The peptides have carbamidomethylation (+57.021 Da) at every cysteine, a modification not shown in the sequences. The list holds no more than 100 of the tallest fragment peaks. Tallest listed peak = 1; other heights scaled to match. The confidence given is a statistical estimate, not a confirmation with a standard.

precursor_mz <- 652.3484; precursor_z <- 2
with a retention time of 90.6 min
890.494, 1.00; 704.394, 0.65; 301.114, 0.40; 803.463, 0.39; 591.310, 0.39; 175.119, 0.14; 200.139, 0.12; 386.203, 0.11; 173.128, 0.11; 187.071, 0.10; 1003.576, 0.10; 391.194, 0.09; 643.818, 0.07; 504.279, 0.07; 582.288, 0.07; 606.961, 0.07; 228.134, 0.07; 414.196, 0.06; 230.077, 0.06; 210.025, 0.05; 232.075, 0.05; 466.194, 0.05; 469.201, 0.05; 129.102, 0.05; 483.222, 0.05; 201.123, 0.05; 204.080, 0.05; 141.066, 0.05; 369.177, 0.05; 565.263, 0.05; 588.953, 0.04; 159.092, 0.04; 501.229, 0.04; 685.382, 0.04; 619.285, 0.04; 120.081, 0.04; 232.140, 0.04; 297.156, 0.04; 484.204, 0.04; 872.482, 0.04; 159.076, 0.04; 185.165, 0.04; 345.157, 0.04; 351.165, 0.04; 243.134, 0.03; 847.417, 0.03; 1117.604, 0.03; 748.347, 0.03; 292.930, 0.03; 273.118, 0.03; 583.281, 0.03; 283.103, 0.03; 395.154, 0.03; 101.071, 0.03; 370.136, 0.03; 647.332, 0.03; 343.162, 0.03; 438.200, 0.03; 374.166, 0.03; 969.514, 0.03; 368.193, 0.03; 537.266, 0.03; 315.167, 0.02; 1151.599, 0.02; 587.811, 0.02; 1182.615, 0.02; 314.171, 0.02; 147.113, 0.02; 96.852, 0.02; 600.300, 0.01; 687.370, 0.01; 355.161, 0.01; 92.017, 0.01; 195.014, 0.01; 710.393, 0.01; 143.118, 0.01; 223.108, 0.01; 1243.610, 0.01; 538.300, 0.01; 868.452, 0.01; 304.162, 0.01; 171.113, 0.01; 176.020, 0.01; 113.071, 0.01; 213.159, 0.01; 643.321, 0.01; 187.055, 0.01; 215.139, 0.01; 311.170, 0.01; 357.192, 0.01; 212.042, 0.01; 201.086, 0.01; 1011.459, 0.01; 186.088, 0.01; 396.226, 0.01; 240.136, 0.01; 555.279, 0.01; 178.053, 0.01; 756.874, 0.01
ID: ADNLSVISLSER
ID confidence: 99%
Other possibilities: n/a
PTMs: none
Calculated mass: 1302.6779 Da
Matched intensity: 72%
Backbone bonds with an ion: 10 of 11
From protein: Metal ABC transporter substrate-binding protein (PA2410, Q9I171)
Position in protein: 200-211
Organism: Pseudomonas aeruginosa
Precursor neutral mass: 1302.682 Da
Stretches of unproven order: A1-D2
Fragment assignments: 159.076 is a_2, 173.128 is int(LS-CO), 175.119 is y_1, 185.165 is int(VI-CO), 187.071 is b_2, 200.139 is int(NL-CO), 201.123 is int(LS), 213.159 is int(VI), 228.134 is int(NL), 230.077 is int(DN), 273.118 is a_3, 283.103 is b_3-H2O, 297.156 is int(NLS-H2O), 301.114 is b_3, 304.162 is y_2, 315.167 is int(NLS), 343.162 is int(DNL), 374.166 is y_3-NH3, 386.203 is a_4, 391.194 is y_3, 414.196 is b_4, 483.222 is b_5-H2O, 484.204 is b_5-NH3, 501.229 is b_5, 504.279 is y_4, 582.288 is b_6-H2O, 591.310 is y_5, 600.300 is b_6, 687.370 is y_6-NH3, 704.394 is y_6, 803.463 is y_7, 872.482 is y_8-H2O, 890.494 is y_8, 1003.576 is y_9
Probably mixed in: CALEAVQGGVTSAHIIDGR/3 at m/z 652.00, with 232.075 is b_2, 232.140 is y_2, 345.157 is b_3, 710.393 is y_6, 969.514 is y_9, 1182.615 is y_12

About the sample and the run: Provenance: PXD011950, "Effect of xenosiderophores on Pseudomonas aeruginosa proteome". The sample was obtained from Pseudomonas aeruginosa PAO1. The peptides come from proteins digested with trypsin. The mass spectrometer used for acquisition was Q Exactive.